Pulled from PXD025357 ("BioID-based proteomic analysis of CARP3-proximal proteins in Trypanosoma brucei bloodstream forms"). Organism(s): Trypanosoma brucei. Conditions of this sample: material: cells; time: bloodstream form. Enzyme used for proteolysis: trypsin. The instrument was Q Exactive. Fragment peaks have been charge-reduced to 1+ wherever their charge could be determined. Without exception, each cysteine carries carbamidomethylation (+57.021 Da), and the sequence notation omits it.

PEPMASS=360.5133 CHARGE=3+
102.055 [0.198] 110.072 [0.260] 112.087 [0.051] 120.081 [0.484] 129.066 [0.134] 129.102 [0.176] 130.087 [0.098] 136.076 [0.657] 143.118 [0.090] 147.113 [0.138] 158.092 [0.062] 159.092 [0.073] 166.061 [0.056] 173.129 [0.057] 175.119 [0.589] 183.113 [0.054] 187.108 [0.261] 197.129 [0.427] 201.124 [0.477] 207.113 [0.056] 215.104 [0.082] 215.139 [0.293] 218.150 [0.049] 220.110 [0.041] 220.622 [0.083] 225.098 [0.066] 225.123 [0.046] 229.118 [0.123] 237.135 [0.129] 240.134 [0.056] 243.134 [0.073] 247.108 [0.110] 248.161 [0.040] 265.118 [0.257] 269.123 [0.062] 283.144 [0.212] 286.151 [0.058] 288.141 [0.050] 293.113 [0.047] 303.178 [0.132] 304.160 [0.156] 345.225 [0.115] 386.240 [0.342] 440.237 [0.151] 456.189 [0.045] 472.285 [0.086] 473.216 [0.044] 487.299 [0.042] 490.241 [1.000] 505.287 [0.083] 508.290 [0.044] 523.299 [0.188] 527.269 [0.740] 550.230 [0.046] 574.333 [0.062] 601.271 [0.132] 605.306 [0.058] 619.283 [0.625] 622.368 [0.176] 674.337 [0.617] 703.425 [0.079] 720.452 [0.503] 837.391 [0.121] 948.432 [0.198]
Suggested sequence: LEYFSHQR
Confidence: confident, 99%
Modifications: none
Calculated monoisotopic mass: 1078.5196 Da
Mass error: -1.4 ppm
Backbone bonds with an ion: 6 of 7
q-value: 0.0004
Neutral mass: 1078.518 Da
Residues whose order the peaks leave open: L1-E2
Peak labels: [(102.055, "E immonium"), (110.072, "H immonium"), (112.087, "R-NH3 immonium"), (120.081, "F immonium"), (136.076, "Y immonium"), (158.092, "y(1)-NH3+"), (175.119, "y(1)+"), (215.139, "a(2)+"), (220.622, "y(3)++"), (225.123, "b(2)-H2O+"), (243.134, "b(2)+"), (286.151, "y(2)-NH3+"), (303.178, "y(2)+"), (440.237, "y(3)+"), (527.269, "y(4)+"), (674.337, "y(5)+"), (948.432, "y(7)-H2O+")]